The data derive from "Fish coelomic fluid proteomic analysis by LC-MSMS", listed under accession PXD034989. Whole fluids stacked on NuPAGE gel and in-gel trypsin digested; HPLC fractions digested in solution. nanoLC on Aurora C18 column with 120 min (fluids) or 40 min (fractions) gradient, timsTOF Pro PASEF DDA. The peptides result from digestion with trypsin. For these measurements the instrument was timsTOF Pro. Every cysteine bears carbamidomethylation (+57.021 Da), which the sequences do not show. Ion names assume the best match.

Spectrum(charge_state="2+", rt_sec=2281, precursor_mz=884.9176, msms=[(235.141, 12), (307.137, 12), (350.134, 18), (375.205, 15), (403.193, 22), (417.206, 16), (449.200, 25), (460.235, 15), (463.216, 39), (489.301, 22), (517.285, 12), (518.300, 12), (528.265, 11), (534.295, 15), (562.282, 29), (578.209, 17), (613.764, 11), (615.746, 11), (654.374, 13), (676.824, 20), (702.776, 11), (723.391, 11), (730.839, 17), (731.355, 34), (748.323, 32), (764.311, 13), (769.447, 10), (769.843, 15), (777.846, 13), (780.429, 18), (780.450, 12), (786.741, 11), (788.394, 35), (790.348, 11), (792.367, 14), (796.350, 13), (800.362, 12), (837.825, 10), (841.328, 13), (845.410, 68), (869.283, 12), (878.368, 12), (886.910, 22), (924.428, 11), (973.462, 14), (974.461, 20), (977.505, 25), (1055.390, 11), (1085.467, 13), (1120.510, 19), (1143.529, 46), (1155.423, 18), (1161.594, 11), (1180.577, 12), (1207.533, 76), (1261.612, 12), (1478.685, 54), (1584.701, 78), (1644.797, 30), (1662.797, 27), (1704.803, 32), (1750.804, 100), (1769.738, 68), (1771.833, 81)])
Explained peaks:
y3 +AER	375.205
y6 +QDL	731.355
y7 +G	788.394
y8 +G	845.410
y9 +Q	973.462
y10 +M[Oxidation]	1120.510
y11 +S	1207.533
b4	463.216
b5 +V	562.282
b7 +SM[Oxidation]	796.350
b8 +Q	924.428
y11-CH4SO	1143.529
internal GEY	350.134
internal GEYV	449.200
Call: IGEYVSM[Oxidation]QGGQDLAER (0.90)
Modified residues: oxidation on M7; Theoretical neutral mass: 1767.8098 Da; Precursor error: +6.1 ppm; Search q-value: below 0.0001; Observed mass: 1767.821 Da